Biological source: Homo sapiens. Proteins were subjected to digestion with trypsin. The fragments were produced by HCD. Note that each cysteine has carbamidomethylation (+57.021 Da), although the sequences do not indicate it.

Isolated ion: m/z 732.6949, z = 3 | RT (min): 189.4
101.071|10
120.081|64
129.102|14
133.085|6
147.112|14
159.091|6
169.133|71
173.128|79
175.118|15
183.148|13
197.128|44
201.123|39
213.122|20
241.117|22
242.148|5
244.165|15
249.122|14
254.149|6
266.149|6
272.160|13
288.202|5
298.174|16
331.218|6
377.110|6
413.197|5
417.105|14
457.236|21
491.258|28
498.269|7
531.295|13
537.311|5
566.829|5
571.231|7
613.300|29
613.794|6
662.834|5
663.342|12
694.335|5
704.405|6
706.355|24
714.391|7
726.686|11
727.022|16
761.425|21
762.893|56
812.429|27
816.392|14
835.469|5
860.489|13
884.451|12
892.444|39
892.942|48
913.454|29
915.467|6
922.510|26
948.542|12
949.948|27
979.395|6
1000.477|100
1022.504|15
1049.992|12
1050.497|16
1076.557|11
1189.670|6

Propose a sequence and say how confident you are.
{"PVTDCVISVPSFFTDAERR": "99%"}

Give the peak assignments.
imm. F (120.08), a2 (169.13), int(VT-CO) (173.13), y1 (175.12), b2 (197.13), int(VT) (201.12), int(FT) (249.12), y4²⁺ (266.15), b3 (298.17), y2 (331.22), int(TDC) (377.11), b4 (413.20), y4 (531.30), y10²⁺ (613.30), y11²⁺ (662.83), y12²⁺ (706.36), parent-H2O³⁺ (726.69), parent-NH3³⁺ (727.02), y13²⁺ (762.89), y14²⁺ (812.43), y15²⁺ (892.44), y15²⁺ isotope (892.94), y16²⁺ (949.95), y17²⁺ (1000.48)